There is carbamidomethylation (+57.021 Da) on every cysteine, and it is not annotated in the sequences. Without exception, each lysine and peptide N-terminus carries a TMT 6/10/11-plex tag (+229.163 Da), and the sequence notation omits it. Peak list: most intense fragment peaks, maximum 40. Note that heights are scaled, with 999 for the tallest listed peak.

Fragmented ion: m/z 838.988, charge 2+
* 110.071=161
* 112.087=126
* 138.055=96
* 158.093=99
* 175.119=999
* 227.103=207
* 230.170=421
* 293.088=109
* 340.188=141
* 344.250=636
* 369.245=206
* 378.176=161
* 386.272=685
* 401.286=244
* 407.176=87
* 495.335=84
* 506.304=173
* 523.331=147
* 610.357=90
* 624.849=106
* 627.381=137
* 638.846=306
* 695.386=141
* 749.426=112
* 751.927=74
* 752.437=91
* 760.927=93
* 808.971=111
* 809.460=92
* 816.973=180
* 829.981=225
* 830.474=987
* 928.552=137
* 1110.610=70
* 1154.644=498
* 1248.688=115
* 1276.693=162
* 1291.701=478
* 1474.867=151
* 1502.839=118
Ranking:
  RHPELSTPELLR, probability 99%
Mods: only the fixed ones
Calculated monoisotopic mass: 1675.9572 Da
Bond coverage: 7 of 11
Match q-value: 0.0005
Protein: Afamin (AFM, A0A8I3NCZ8)
Location: 361-372
Observed mass: 1675.961 Da
Order taken from the database: P3-E4, L5-T7, P8-E9
Fragment matches:
| m/z | ion |
|---|---|
| 175.12 | y1+ |
| 401.29 | y3+ |
| 627.38 | y5+ |
| 928.55 | y8+ |
| 1154.64 | y10+ |
| 1291.70 | y11+ |
| 386.27 | b1+ |
| 523.33 | b2+ |
| 749.43 | b4+ |
| 1276.69 | b9+ |
| 638.85 | b9++ |
| 695.39 | b10++ |
| 1502.84 | b11+ |
| 751.93 | b11++ |
| 158.09 | y1-NH3+ |
| 610.36 | y5-NH3+ |
| 506.30 | b2-NH3+ |
| 495.34 | a2+ |
| 1248.69 | a9+ |
| 1474.87 | a11+ |
| 829.98 | precursor-H2O++ |
| 830.47 | precursor-NH3++ |
| 227.10 | int(PE) |
| 340.19 | int(PEL) |
| 110.07 | immonium H |
| 112.09 | immonium R-NH3 |
| 230.17 | cleaved tag |

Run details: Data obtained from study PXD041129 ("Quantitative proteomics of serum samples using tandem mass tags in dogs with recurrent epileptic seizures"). Sample: Canis lupus. Conditions of this sample: material: serum. Protein digestion was performed with trypsin. Data acquired on Q Exactive.